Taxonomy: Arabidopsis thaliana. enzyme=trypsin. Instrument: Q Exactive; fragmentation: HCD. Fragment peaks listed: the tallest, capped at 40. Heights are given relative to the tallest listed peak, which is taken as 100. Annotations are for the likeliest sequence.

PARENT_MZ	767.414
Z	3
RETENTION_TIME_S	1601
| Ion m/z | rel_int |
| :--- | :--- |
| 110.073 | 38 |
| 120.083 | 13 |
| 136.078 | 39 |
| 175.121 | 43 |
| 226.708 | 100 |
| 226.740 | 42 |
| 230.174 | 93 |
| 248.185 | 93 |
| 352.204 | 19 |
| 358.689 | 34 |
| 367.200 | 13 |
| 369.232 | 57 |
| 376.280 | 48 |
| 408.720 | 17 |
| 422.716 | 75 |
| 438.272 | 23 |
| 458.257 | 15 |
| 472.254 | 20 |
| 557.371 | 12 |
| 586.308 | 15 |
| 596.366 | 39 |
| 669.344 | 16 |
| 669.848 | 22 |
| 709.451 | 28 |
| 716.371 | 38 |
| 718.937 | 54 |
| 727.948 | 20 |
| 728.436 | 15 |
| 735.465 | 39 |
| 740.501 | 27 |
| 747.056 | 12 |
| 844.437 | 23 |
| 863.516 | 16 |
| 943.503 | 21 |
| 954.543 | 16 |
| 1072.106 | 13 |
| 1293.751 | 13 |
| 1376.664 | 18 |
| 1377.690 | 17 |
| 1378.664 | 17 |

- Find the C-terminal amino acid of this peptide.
  R, that is, arginine.

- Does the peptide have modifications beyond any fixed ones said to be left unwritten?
  Yes - a TMT 6/10/11-plex tag on the N-terminus and oxidation on M12.

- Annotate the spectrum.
  imm. H (110.07), imm. Y (136.08), y(1) (175.12), tag ion (230.17), y(3)-17 (352.20), b(4)^2 (358.69), y(3) (369.23), b(5)^2 (422.72), b(2) (438.27), b(6)^2 (472.25), b(8)^2 (586.31), y(6) (596.37), y(7) (709.45), b(4) (716.37), b(5) (844.44), y(9)-64 (863.52), b(6) (943.50), y(13)-64 (1293.75)

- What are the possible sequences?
  [TMT6plex]-AHYDQVLDTTAM[Oxidation]LGAVPPR
Estimated probability: 0.99

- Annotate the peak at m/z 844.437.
  m/z 844.437, ion b(5), the first 5 residues (AHYDQ), charge 1+.

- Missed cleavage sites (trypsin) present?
  It has none.

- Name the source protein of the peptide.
  5-methyltetrahydropteroyltriglutamate--homocysteine methyltransferase 1 (MS1, O50008), residues 63 to 81; the same sequence is also encoded elsewhere (other genes: 1).